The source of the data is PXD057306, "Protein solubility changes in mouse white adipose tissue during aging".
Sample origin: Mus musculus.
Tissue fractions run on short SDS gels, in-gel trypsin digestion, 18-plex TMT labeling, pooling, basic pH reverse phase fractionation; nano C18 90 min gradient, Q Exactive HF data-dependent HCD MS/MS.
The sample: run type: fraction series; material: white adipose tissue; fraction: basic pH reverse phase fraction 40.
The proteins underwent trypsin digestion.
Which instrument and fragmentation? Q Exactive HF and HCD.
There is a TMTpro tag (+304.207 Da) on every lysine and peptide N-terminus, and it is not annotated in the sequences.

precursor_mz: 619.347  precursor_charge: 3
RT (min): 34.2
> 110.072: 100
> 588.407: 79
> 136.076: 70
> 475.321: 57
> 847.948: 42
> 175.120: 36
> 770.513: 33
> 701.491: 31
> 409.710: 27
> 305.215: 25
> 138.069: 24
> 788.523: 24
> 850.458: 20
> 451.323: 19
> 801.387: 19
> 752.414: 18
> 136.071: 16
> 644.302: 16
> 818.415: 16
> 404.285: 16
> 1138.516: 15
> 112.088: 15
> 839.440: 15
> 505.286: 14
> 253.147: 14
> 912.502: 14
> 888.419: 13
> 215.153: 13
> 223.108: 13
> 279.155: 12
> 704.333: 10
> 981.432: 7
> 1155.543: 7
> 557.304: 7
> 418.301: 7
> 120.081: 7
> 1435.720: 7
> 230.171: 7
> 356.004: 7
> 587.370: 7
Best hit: VALLSYSPSESSRR
Confidence in the match: firm, 99%
PTMs: only the fixed ones
Formula: C74[13C]7H135N21[15N]2O26
Matched intensity: 61%
Bond coverage: 8 of 13
Protein: Collagen alpha-5(VI) chain (Col6a5, A6H584)
Residues: 2041-2054
Protein's organism: Mus musculus
Peaks accounted for: b3 588.41, imm. Y 136.08, b2 475.32, y1 175.12, b5-18 770.51, b4 701.49, y7^2 409.71, tag ion 305.22, b5 788.52, y7-17 801.39, internal PSESSR 644.30, y7 818.42, b1 404.29, y10-17 1138.52, imm. R-17 112.09, y4 505.29, y4^2 253.15, y8-17 888.42, y6-17 704.33, y10 1155.54, y13-17 1435.72